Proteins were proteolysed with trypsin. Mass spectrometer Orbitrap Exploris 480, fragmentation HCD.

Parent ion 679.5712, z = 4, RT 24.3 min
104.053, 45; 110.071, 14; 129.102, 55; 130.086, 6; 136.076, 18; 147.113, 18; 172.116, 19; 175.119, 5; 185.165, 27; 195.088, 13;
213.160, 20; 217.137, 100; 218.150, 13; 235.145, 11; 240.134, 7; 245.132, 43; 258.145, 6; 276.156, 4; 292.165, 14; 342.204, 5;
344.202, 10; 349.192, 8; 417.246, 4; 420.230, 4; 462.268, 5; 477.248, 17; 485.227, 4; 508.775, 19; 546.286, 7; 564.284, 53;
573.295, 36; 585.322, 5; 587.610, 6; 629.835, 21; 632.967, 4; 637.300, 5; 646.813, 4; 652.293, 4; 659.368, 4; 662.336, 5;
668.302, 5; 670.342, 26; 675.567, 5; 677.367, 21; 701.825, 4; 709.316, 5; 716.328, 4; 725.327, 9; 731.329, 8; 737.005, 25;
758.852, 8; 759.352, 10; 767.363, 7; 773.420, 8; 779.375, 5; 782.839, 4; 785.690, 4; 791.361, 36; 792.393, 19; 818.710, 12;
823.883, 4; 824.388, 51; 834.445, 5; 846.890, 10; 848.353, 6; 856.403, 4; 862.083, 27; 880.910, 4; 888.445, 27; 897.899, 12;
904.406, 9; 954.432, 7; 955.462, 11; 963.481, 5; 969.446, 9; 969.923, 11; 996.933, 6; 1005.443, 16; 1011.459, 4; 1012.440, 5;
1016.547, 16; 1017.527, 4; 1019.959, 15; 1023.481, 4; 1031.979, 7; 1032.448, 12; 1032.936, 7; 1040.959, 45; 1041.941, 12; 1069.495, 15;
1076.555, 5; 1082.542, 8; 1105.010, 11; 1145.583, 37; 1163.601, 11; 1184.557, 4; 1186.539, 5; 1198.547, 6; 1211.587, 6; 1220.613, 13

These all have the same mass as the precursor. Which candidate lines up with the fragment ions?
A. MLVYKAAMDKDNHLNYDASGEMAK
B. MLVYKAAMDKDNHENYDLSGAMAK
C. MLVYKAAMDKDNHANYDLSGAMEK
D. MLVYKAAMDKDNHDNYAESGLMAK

MLVYKAAMDKDNHENYDLSGAMAK, choice B.

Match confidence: confident
Ions assigned:
104.053  imm. M
110.071  imm. H
129.102  y1-H2O
130.086  y1-NH3
136.076  imm. Y
147.113  y1
185.165  int(LV-CO)
213.160  int(LV)
217.137  a2
218.150  y2
240.134  int(LSG-H2O)
245.132  b2
258.145  int(LSG)
292.165  int(YK)
344.202  b3
349.192  y3
420.230  y4
477.248  y5
564.284  y6
587.610  b15 3+
646.813  y23 4+
668.302  y12 2+
677.367  y7
716.328  y13-H2O 2+
725.327  y13 2+
737.005  y20 3+
782.839  y14 2+
791.361  y21 3+
792.393  y8
823.883  b14 2+
824.388  y22 3+
846.890  y15 2+
862.083  y23 3+
880.910  b15 2+
904.406  y16 2+
955.462  y9
969.923  y17 2+
996.933  y18-NH3 2+
1005.443  y18 2+
1011.459  b17-NH3 2+
1019.959  b17 2+
1032.448  y19-NH3 2+
1040.959  y19 2+
1069.495  y10
1105.010  y20 2+
1186.539  y21 2+
1198.547  y11